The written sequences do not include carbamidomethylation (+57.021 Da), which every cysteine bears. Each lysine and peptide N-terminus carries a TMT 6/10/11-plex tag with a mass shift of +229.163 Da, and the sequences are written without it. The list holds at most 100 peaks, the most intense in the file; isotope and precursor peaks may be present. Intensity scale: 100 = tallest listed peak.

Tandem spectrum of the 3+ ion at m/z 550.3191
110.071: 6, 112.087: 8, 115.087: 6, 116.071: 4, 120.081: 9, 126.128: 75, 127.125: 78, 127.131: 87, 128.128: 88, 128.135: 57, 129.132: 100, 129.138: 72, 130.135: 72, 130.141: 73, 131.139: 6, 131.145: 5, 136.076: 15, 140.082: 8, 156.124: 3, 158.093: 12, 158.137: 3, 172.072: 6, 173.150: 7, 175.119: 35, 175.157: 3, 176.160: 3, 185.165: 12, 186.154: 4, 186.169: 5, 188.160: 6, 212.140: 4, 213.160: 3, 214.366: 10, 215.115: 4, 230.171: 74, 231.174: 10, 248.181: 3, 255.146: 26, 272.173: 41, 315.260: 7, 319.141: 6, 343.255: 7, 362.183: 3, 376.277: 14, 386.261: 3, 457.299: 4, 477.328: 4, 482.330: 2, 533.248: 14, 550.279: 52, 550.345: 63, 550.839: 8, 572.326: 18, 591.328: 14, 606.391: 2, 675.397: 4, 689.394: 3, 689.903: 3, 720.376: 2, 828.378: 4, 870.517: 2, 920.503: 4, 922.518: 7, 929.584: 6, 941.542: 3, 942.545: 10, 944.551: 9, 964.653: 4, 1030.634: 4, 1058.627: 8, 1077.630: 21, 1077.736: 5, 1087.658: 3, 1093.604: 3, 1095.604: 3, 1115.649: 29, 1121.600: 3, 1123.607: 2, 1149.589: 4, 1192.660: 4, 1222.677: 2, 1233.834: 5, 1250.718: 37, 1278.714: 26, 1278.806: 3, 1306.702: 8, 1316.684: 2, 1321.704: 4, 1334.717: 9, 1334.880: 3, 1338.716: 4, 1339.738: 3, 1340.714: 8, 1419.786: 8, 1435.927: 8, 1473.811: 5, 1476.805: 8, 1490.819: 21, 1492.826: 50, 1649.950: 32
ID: LNDKEGYVPR (confidence 0.99)
PTMs: only the fixed ones
Calculated monoisotopic mass: 1647.9350 Da
Precursor mass error: +0.3 ppm
Matched intensity: 68%
Backbone bonds with an ion: 9 of 9
Source protein: Apoptosis-stimulating of p53 protein 2 (TP53BP2, Q13625)
Protein positions: 1102-1111
Protein's organism: Homo sapiens
Measured neutral mass: 1647.935 Da
Stretches of unproven order: none
Identified fragments:
112.087	imm(R-NH3)
126.128	tag reporter
127.125	tag reporter
127.131	tag reporter
128.128	tag reporter
128.135	tag reporter
129.132	tag reporter
129.138	tag reporter
130.135	tag reporter
130.141	tag reporter
131.139	tag reporter
131.145	tag reporter
136.076	imm(Y)
158.093	y1-NH3
175.119	y1
230.171	tag ion
231.174	tag ion M+1
255.146	y2-NH3
272.173	y2
315.260	a1
343.255	b1
457.299	b2
572.326	b3
591.328	y5
689.394	b8²⁺
720.376	y6
929.584	b4
1030.634	a5
1058.627	b5
1077.630	y7
1087.658	a6
1115.649	b6
1192.660	y8
1250.718	a7
1278.714	b7
1306.702	y9

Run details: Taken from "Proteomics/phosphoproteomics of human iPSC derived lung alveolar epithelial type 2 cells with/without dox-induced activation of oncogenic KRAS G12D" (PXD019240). The sample under study is from Homo sapiens. Sample details: strain: iPSC line with NKX2-1 GFP and SFTPC tdTomato reporters; material: iPSC-derived alveolar epithelial type 2 cells; genotype: doxycycline-inducible KRAS G12D in AAVS1; extract: whole proteome; tmt mix: doxycycline vs vehicle. The proteins were cleaved with trypsin. The data come from Q Exactive HF-X. Fragment peaks have been charge-reduced to 1+ wherever their charge could be determined.